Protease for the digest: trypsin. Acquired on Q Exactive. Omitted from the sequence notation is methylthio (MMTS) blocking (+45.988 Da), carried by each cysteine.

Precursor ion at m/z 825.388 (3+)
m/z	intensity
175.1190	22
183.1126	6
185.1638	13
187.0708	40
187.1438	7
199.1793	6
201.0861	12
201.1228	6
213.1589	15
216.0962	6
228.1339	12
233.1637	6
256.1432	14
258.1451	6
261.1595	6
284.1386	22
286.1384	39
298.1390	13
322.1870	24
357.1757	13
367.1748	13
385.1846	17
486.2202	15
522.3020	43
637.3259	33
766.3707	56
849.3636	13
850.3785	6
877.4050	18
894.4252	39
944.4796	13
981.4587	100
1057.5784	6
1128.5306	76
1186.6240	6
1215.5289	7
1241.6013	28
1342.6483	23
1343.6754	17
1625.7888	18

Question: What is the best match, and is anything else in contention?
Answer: GEVAEFDTPWTLFSQEDSIFR (99%)

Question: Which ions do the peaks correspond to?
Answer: 981.4587: y8, 1128.5306: y9, 766.3707: y6, 522.3020: y4, 187.0708: b2, 286.1384: b3, 894.4252: y7, 637.3259: y5, 1241.6013: y10, 322.1870: y2, 1342.6483: y11, 175.1190: y1, 284.1386: int(PW), 877.4050: y7-17, 1625.7888: y13, 385.1846: int(TPW), 486.2202: b5, 256.1432: int(PW-28), 849.3636: b8, 367.1748: int(TPW-18), 357.1757: b4, 201.0861: int(AE), 1215.5289: b11-18, 261.1595: int(LF), 258.1451: a3, 216.0962: int(SQ), 183.1126: int(SI-18), 233.1637: int(LF-28), 201.1228: int(SI)

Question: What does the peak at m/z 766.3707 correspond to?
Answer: m/z 766.3707, ion y6, the last 6 residues (EDSIFR), charge 1+.

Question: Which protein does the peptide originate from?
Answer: Oligomycin resistance ATP-dependent permease YOR1 (YOR1, P53049), residues 1440 to 1460.

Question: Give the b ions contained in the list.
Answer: b2, b3, b4, b5 and b8.